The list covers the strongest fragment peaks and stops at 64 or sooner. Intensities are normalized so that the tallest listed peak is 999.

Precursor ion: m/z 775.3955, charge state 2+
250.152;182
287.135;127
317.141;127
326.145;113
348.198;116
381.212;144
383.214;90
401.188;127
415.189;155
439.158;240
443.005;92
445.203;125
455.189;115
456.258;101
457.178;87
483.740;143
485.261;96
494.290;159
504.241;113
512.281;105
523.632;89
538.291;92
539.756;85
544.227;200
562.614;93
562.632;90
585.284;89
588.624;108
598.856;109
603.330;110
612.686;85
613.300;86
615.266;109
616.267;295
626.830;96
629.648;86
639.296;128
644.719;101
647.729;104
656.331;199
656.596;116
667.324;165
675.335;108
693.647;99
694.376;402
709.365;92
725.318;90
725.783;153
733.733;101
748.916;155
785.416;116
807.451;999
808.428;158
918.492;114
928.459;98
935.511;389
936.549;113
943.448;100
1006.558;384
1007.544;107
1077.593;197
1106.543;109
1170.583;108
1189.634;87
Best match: AEGSQAAQLAEIYAK (99%)
Chemical formula: C67H108N18O24 | Mass error: -1.3 ppm | Matched intensity: 37% | Bond coverage: 8 of 14 | From protein: ATP-binding cassette sub-family F member 3 (ABCF3, A4FUE2) | Taxon: Bos taurus | Precursor neutral mass: 1548.776 Da | Residues the ladder does not order: A1-S4, A10-E11, Y13-K15
Fragment matches: 287.135 [internal SQA] | 381.212 [y(3)] | 455.189 [b(5)-18] | 494.290 [y(4)] | 544.227 [b(6)] | 603.330 [y(11)^2] | 615.266 [b(7)] | 694.376 [y(6)] | 725.318 [b(8)-18] | 807.451 [y(7)] | 918.492 [y(8)-17] | 935.511 [y(8)] | 1006.558 [y(9)] | 1077.593 [y(10)]

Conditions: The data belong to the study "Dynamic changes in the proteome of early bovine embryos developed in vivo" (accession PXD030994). The sample originates from Bos taurus. Digestion enzyme: trypsin. The peptides were measured on timsTOF Pro.